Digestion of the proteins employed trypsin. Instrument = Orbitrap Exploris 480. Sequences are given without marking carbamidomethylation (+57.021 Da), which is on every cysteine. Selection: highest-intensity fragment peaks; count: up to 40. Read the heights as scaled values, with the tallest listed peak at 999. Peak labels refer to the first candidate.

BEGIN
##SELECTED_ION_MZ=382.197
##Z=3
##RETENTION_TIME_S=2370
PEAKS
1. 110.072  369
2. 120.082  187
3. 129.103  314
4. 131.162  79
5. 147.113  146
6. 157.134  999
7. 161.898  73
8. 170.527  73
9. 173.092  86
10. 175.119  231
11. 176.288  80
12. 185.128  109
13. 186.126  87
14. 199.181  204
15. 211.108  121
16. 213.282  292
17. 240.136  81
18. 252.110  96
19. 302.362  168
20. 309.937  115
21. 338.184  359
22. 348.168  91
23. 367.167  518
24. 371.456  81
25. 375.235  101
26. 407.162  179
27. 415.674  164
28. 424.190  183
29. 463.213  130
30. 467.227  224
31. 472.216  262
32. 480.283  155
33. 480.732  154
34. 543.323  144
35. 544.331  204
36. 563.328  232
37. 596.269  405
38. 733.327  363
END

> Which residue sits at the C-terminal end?
Residue: arginine (R).

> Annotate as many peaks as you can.
175.119 (y1), 338.184 (y2), 467.227 (y3), 596.269 (y4), 733.327 (y5), 367.167 (y5 2+), 424.190 (y6 2+), 480.732 (y7 2+), 185.128 (b2), 415.674 (y6-NH3 2+), 472.216 (y7-NH3 2+), 157.134 (a2), 252.110 (NH internal), 110.072 (imm(H))

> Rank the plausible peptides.
AILNHEEYR
P(correct): 0.99